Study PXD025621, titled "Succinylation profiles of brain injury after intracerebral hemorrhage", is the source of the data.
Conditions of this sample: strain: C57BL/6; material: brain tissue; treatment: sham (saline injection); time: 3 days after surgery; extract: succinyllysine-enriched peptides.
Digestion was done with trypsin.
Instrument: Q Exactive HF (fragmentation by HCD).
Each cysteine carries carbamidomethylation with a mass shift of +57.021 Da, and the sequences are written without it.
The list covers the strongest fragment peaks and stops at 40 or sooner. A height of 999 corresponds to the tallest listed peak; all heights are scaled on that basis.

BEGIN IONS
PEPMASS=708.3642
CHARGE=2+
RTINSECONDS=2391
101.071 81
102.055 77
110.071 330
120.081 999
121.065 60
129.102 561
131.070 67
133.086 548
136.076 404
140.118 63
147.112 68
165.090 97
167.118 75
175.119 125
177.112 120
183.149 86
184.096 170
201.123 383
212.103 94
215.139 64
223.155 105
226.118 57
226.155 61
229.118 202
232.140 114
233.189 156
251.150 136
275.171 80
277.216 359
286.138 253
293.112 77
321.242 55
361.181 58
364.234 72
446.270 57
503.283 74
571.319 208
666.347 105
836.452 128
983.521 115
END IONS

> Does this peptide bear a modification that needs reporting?
Yes, it has succinylation on K9.

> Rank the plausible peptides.
DLGFFGIYK(succ)GAK
Est. probability: 0.99

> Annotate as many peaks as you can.
- 120.081: immonium F
- 129.102: y1-18
- 136.076: immonium Y
- 147.112: y1
- 201.123: a2
- 229.118: b2
- 275.171: y3
- 286.138: b3
- 503.283: y4
- 666.347: y5
- 836.452: y7
- 983.521: y8

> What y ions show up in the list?
y1, y3, y4, y5, y7 and y8.

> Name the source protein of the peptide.
Electrogenic aspartate/glutamate antiporter SLC25A13, mitochondrial (Slc25a13, Q9QXX4), residues 477 to 488.